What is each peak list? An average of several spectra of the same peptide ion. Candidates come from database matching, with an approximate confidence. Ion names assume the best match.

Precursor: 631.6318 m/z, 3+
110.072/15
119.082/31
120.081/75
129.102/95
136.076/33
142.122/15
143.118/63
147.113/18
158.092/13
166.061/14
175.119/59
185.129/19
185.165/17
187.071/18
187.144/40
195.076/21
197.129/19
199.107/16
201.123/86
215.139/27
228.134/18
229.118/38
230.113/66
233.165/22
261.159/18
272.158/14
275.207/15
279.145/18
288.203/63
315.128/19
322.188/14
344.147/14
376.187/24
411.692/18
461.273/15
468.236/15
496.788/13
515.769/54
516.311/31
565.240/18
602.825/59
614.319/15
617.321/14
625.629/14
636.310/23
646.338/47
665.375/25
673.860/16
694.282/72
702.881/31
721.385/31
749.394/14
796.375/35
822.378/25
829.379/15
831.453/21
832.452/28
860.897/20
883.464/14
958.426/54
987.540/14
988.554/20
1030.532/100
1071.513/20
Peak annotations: 120.081 imm F, 158.092 y1-NH3, 175.119 y1, 197.129 a2, 411.692 y6^2+, 468.236 y7^2+, 565.240 y4, 625.629 prec-H2O^3+, 694.282 y5, 822.378 y6, 829.379 b7, 958.426 b8, 1071.513 b9
Best match: E[Glu->pyro-Glu]LDREFGELKEETC[Carbamidomethyl]R
Match probability: 90%
Calculated monoisotopic mass: 1891.8734 Da | Protein: UPF0304 protein YfbU (yfbU, P0A8W8) | Position in protein: 46-60 | Residues the ladder does not order: E1-G7, E12-C14

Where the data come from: In terms of species, the sample is from Escherichia coli. The method of fragmentation was HCD.